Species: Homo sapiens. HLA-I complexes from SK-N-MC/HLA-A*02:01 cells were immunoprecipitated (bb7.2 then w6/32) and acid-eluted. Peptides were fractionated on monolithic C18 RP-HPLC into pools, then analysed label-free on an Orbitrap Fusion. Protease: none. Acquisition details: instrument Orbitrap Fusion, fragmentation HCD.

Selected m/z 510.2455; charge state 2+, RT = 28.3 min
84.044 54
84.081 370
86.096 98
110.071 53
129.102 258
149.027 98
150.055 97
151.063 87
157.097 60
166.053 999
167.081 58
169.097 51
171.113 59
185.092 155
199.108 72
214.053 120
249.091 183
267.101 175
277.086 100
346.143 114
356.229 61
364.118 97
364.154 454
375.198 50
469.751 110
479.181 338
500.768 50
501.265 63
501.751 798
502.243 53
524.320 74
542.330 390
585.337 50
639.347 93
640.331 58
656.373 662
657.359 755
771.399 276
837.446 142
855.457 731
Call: TM(ox)DPALREA [90%]
Monoisotopic mass: 1018.4753 Da
Precursor mass error: +1.1 ppm
Bond coverage: 3 of 8
Source protein: Importin-7 (IPO7, O95373)
Location: 13-21
Precursor neutral mass: 1018.476 Da
Interpreted peaks: {"immonium E-H2O": 84.044, "immonium L/I": 86.096, "b2-CH4SO": 185.092, "b2": 249.091, "b3": 364.118, "y3": 375.198, "y6-NH3": 639.347, "y6": 656.373, "y7": 771.399}
Probable co-eluting peptide: KLNSVDPTM(ox) [z=2] - y1 166.053, y2 267.101, b3 356.229, y3 364.154, y4 479.181, b5 542.330, b6 657.359, b8 855.457